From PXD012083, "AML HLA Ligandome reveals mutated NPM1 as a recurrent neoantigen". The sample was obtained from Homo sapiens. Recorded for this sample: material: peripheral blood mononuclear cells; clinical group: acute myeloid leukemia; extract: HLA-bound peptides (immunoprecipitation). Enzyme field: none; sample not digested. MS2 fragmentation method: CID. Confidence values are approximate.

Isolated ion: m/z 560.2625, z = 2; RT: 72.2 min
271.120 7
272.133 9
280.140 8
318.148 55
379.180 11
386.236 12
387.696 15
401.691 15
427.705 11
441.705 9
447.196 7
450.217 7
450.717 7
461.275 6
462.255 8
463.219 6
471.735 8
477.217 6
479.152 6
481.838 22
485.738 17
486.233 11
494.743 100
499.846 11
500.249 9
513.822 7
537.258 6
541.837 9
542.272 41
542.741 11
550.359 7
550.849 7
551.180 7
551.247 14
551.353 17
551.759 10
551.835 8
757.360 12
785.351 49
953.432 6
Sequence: MRRDGWPAM
Confidence in the match: 99%
Close rivals: none found
Mods: none | Intensity explained: 53% | Bond coverage: 5 of 8 | Measured neutral mass: 1118.510 Da | Order not fixed by the main ion series: R2-D4, G5-W6
Peak identities:
  494.743 y8++
  318.148 y3
  785.351 b6-NH3
  485.738 b8++
  401.691 b6++
  486.233 y8-NH3++
  551.759 prec-NH3++
  441.705 b7-NH3++
  272.133 RD internal
  280.140 b4++
  450.717 b7++ iso1
  271.120 b2-NH3
  450.217 b7++
  477.217 b8-NH3++
  953.432 b8-NH3